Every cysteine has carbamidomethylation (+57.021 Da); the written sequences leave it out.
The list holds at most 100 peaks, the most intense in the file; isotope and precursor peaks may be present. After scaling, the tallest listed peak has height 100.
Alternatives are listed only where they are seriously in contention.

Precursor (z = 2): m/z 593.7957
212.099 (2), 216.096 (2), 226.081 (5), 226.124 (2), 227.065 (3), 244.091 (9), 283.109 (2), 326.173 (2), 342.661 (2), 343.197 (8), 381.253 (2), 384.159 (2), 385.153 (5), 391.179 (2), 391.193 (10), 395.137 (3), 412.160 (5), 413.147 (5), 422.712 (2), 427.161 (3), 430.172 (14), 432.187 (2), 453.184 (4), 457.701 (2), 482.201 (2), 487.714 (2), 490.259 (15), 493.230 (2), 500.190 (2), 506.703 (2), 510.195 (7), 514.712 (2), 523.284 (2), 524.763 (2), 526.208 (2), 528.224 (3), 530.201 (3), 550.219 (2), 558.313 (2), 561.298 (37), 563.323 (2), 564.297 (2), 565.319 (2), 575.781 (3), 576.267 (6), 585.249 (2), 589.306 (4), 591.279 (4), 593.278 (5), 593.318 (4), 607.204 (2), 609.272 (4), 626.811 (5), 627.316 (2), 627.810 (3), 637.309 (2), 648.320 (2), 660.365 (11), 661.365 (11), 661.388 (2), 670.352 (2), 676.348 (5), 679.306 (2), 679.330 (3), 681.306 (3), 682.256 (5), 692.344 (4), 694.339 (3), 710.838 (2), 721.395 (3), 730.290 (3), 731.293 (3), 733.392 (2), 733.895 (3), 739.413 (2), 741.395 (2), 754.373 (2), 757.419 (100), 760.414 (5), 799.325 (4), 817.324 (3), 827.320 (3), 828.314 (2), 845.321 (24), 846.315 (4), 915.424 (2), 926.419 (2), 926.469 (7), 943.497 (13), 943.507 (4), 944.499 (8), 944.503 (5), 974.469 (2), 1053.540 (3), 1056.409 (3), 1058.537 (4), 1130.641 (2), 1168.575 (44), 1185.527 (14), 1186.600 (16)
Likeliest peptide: QDWPVAVTDR
Assignment confidence: 99%
Mods: none
Error: -0.8 ppm
Explained intensity: 44%
Cleavages seen: 6 of 9
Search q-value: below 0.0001
Peaks accounted for: 216.096 is a2; 226.081 is b2-18; 227.065 is b2-17; 244.091 is b2; 391.193 is y3; 412.160 is b3-18; 413.147 is b3-17; 430.172 is b3; 490.259 is y4; 510.195 is b4-17; 561.298 is y5; 660.365 is y6; 739.413 is y7-18; 757.419 is y7; 926.469 is y8-17; 943.497 is y8; 944.499 is y8 13C; 944.503 is y8 13C

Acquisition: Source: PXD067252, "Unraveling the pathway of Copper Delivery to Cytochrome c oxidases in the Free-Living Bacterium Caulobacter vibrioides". Material from Caulobacter vibrioides NA1000 was analysed. Sample conditions: strain: NA1000; material: whole cells. The protein sample was treated with trypsin for digestion. The data come from timsTOF Pro.